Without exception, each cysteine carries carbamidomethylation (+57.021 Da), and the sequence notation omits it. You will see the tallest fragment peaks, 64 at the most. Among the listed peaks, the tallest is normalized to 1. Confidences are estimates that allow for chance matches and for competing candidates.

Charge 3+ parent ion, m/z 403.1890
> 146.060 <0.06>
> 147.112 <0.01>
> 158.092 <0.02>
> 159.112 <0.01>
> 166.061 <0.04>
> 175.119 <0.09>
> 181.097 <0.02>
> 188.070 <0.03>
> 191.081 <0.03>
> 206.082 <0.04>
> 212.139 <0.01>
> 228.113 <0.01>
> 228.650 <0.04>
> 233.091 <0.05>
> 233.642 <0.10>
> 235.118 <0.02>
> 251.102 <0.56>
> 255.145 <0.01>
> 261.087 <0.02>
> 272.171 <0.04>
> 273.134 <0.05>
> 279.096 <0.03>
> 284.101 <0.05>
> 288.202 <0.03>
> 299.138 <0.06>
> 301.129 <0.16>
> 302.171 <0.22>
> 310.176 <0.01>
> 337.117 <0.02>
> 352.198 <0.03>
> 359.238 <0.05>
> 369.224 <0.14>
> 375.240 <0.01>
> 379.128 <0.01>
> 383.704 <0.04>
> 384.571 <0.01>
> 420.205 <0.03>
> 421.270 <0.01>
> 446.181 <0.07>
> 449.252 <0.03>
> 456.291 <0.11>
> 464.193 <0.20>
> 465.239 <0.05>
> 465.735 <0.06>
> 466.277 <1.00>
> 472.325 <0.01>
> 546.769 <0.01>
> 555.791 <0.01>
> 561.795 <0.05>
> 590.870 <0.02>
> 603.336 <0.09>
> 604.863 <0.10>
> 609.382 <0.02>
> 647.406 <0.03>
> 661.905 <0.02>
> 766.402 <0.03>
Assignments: 175.119 y1 +R, 272.171 y2 +P, 369.224 y3 +P, 466.277 y4 +P, 233.642 y4^2+, 603.336 y5 +H, 302.171 y5^2+, 766.402 y6 +Y, 383.704 y6^2+, 465.239 y7^2+ +Y, 546.769 y8^2+ +Y, 279.096 b2 +DY, 158.092 y1-NH3, 255.145 y2-NH3, 352.198 y3-NH3, 449.252 y4-NH3, 261.087 b2-H2O, 251.102 a2, 235.118 int HP, 273.134 int YH-CO, 301.129 int YH, 464.193 int YYH
Putative IDs:
* DYYYHPPPR (confidence 99%)
PTMs: none
Molecular formula: C58H74N14O15
Monoisotopic mass: 1206.5458 Da
Backbone bonds with an ion: 8 of 8
Protein: Heterogeneous nuclear ribonucleoprotein R (HNRNPR, O43390)

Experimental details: Taxon: Homo sapiens. The sample: strain: NB4; material: cells; medium: RPMI-1640; method: label-free nanoLC-MS/MS, Q Exactive, Top10 HCD. Which fragmentation method? HCD.